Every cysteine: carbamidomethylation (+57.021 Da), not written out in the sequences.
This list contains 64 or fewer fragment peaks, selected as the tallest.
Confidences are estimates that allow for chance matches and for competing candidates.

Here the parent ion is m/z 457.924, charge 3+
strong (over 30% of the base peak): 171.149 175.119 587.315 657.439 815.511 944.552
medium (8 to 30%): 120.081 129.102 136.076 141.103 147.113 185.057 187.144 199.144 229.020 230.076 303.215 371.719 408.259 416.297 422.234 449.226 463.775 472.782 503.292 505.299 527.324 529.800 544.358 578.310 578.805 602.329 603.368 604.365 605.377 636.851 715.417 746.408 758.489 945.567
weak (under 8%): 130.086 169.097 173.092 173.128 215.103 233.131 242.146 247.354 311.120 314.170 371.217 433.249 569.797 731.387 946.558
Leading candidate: VVDNEGTLQLKR (prob. 99%)
Mods: none | Molecular formula: C58H102N18O20 | Cleavages seen: 11 of 11 | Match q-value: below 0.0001 | Taxon: Homo sapiens | Neutral mass: 1370.750 Da | Order taken from the database: none
Ions assigned:
171.15,a2+
815.51,y7+
587.32,y10++
175.12,y1+
944.55,y8+
657.44,y5+
529.80,y9++
230.08,internal-DN
544.36,y4+
578.81,y10-NH3++
416.30,y3+
758.49,y6+
636.85,y11++
199.14,b2+
578.31,y10-H2O++
472.78,y8++
463.78,y8-H2O++
408.26,y7++
527.32,y4-NH3+
303.22,y2+
215.10,internal-VD
314.17,b3+

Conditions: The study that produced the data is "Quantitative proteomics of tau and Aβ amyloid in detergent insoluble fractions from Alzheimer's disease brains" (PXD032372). The biological material was derived from Homo sapiens. Recorded for this sample: material: frontal cortex; clinical group: Alzheimer's disease. The protease used was trypsin. MS instrument: Orbitrap Eclipse | fragmentation: HCD.